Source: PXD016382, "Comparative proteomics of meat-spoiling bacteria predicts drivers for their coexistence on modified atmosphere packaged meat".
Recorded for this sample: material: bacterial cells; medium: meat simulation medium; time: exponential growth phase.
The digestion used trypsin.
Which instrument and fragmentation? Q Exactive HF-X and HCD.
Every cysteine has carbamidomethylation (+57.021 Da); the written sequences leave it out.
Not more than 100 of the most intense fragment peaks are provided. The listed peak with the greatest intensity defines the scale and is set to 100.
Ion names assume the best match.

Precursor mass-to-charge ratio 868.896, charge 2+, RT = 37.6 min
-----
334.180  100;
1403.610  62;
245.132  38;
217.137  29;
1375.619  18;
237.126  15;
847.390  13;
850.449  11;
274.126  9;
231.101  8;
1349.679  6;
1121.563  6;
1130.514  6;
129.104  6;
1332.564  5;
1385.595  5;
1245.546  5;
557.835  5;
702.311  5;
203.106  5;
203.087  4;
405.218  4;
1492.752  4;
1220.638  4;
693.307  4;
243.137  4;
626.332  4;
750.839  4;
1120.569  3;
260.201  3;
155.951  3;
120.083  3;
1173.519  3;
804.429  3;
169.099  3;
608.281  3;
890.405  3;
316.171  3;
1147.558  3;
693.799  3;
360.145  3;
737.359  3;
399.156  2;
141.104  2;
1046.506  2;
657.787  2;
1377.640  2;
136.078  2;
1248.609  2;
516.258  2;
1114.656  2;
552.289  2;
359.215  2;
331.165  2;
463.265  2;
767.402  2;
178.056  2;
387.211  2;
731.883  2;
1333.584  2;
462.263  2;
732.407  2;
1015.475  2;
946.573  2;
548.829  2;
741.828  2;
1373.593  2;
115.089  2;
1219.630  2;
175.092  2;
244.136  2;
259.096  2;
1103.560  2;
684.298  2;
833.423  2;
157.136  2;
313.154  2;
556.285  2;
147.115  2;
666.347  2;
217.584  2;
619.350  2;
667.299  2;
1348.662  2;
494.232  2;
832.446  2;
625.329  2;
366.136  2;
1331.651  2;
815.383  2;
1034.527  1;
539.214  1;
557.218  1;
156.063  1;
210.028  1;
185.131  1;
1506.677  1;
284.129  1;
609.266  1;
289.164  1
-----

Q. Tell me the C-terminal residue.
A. Alanine, written A.

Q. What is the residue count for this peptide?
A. 16 residues in total.

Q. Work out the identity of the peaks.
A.
237.126: y2
334.180: y3
405.218: y4
890.405: y9
1046.506: y10
1147.558: y11
1248.609: y12
1377.640: y13
1506.677: y14
231.101: b2
360.145: b3
847.390: b7
1015.475: b9
1130.514: b10
1245.546: b11
1332.564: b12
1403.610: b13
702.311: b13 2+
750.839: b14 2+
316.171: y3-H2O
387.211: y4-H2O
657.787: b12-H2O 2+
1385.595: b13-H2O
693.307: b13-H2O 2+
693.799: b13-NH3 2+
741.828: b14-H2O 2+
203.106: a2
1375.619: a13
141.104: PA-CO internal
169.099: PA internal
217.137: PF-CO internal
245.132: PF internal
259.096: EE internal
284.129: PAD internal
399.156: PADD internal
120.083: imm. F

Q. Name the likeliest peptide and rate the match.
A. TEEETTRPADDSAPFA - 99%

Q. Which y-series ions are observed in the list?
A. y2, y3, y4, y9, y10, y11, y12, y13 and y14.

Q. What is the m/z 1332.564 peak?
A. At m/z 1332.564 the ion is b12, which denotes the first 12 residues (TEEETTRPADDS), charge 1+.

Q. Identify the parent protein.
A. Elongation factor G (fusA, A0A2R7ZU98, Carnobacterium divergens), residues 295 to 310; number of other genes with the same peptide: 1.

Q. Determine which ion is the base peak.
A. The annotation at m/z 334.180 is y3, which stands for the last 3 residues (PFA), charge 1+.